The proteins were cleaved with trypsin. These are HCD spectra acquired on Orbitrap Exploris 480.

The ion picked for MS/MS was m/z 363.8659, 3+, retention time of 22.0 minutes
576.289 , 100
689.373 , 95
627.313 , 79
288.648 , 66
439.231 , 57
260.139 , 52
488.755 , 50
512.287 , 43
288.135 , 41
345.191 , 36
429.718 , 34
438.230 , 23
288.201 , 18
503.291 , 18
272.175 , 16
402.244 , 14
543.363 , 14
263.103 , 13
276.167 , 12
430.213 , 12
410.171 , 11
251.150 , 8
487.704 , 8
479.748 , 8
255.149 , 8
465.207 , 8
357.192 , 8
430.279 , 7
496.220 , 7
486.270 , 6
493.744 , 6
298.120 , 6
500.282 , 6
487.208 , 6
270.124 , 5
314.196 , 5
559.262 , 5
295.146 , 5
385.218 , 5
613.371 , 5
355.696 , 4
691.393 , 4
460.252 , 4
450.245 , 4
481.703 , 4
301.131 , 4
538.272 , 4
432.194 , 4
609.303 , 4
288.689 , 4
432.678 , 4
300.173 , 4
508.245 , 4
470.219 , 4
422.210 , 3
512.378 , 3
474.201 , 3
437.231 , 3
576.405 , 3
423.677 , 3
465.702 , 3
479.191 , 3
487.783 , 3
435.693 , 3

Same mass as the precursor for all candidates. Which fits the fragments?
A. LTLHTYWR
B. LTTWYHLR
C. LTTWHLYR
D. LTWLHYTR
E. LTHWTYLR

Answer: D
A count of matched b and y ions gives 2 for A, 3 for B, 2 for C, 8 for D and 4 for E.

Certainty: very strong, 99%
Identified fragments: internal-LH (251.15) | internal-TW-CO (260.14) | internal-TW-H2O (270.12) | internal-WL-CO (272.18) | y2 (276.17) | internal-TW (288.14) | y4++ (288.65) | internal-WL (300.17) | internal-HY (301.13) | y5++ (345.19) | y6-NH3++ (429.72) | internal-WLH (437.23) | y6++ (438.23) | y3 (439.23) | y7-H2O++ (479.75) | y7++ (488.76) | y4-NH3 (559.26) | y4 (576.29) | y5 (689.37)